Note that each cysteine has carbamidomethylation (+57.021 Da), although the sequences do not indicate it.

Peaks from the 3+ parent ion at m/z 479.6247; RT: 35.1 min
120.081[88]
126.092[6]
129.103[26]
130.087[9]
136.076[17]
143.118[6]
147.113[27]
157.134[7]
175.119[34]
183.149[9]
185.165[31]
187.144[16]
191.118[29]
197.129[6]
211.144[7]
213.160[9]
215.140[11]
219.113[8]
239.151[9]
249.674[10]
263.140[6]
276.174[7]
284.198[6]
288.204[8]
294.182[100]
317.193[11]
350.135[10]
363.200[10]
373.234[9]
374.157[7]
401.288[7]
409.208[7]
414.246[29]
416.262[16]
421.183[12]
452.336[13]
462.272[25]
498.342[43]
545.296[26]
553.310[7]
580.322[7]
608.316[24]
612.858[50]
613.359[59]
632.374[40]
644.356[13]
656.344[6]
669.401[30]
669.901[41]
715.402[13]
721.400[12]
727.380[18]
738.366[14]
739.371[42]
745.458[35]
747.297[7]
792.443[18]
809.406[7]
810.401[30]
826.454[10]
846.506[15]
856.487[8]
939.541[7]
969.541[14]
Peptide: VLVRPSGTEPIIR
P(correct): 0.99
Lower-ranked matches: nothing close
PTMs: none | Molecular formula: C64H113N19O18 | Theoretical neutral mass: 1435.8511 Da | Error: +0.8 ppm | Share of listed intensity explained: 27% | Backbone bonds with an ion: 7 of 12 | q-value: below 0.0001 | Order not fixed by the main ion series: V3-R4, P5-E9
Peaks accounted for: 175.119 = y1 | 185.165 = a2 | 213.160 = b2 | 249.674 = y4 2+ | 288.204 = y2 | 401.288 = y3 | 498.342 = y4 | 612.858 = y11 2+ | 613.359 = y11 2+ 13C | 669.401 = y12 2+ | 669.901 = y12 2+ 13C | 969.541 = y9
Further peaks fit a co-eluting peptide: RPAPGELAVMPAAR (3+), giving 317.193 = y3 | 414.246 = y4 | 608.316 = b6 | 644.356 = y6 | 721.400 = b7 | 792.443 = b8

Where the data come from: Biological source: Moorella thermoacetica ATCC 39073. The sample was digested using trypsin. Mass spectrometer: Orbitrap Fusion Lumos. Fragmentation method: HCD.